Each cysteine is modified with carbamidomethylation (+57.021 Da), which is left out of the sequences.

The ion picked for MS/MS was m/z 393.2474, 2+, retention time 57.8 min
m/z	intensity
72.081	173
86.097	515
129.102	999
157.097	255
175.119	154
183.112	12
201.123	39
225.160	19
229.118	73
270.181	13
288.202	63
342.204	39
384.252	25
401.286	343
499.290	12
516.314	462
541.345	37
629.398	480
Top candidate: GVLDLIR, 0.99
Elemental formula: C35H64N10O10 | Calculated monoisotopic mass: 784.4807 Da | Precursor error: -0.6 ppm | Organism: Sordaria macrospora
Peak identities:
- 175.119: y1
- 288.202: y2
- 401.286: y3
- 516.314: y4
- 629.398: y5
- 157.097: b2
- 270.181: b3
- 499.290: y4-NH3
- 129.102: a2
- 201.123: internal LD-CO
- 229.118: internal LD
- 342.204: internal LDL
- 72.081: imm. V
- 86.097: imm. L/I

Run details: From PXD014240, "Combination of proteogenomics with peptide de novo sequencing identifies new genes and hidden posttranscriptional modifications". The material is from Sordaria macrospora. Sample details: strain: R19027 (wild type); genotype: wild type; genome: PRJNA391581; material: mycelium; time: 7 days; medium: BMM liquid medium; method: trypsin digestion, pH 8. The sample was digested using trypsin.